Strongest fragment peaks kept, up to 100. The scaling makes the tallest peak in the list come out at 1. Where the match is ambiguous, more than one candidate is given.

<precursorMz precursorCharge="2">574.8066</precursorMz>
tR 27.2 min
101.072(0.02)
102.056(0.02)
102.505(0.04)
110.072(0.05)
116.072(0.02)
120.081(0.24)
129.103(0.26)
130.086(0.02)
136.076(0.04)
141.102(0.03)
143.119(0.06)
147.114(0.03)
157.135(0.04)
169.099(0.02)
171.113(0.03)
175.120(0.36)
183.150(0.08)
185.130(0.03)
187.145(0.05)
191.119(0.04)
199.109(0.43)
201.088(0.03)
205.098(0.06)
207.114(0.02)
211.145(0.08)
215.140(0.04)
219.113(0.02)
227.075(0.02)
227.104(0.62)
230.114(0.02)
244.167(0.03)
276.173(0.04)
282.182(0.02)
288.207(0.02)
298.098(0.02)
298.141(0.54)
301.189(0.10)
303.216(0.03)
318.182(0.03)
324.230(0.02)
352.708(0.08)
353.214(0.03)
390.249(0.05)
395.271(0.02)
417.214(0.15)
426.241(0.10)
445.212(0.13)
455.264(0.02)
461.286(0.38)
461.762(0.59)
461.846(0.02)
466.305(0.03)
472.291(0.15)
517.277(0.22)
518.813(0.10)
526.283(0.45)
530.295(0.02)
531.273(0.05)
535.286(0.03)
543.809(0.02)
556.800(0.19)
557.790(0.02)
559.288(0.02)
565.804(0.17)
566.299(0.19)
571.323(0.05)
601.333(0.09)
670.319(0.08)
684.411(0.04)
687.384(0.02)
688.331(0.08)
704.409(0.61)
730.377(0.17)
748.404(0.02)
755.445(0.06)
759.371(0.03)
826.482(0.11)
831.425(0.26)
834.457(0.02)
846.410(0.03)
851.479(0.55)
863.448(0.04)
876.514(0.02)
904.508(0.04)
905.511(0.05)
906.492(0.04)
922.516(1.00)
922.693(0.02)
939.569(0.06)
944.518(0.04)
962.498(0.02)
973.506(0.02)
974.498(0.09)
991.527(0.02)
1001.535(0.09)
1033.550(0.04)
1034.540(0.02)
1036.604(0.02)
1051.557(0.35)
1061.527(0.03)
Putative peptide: FGLTEEPSLR
Est. probability: 0.99
Modified residues: none | Formula: C51H81N13O17 | Cleavages seen: 8 of 9 | Neutral mass: 1147.599 Da | Residues the ladder does not order: P7-S8
Annotation: 102.056 -> immonium E, 120.081 -> immonium F, 175.120 -> y1, 205.098 -> b2, 288.207 -> y2, 318.182 -> b3, 455.264 -> y4-17, 472.291 -> y4, 565.804 -> p-18^2+, 566.299 -> p-17^2+, 601.333 -> y5, 730.377 -> y6, 831.425 -> y7, 944.518 -> y8, 974.498 -> b9, 1001.535 -> y9
Likely co-fragmented peptide: LPLAALAAQPGK [z=2] - 147.114 -> y1, 211.145 -> b2, 301.189 -> y3, 324.230 -> b3, 395.271 -> b4, 466.305 -> b5, 571.323 -> y6, 684.411 -> y7, 755.445 -> y8, 826.482 -> y9, 939.569 -> y10

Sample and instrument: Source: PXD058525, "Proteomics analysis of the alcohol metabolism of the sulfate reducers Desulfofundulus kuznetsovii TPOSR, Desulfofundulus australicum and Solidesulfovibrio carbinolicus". Protease for the digest: trypsin. Instrument and fragmentation method: Orbitrap Exploris 480, HCD.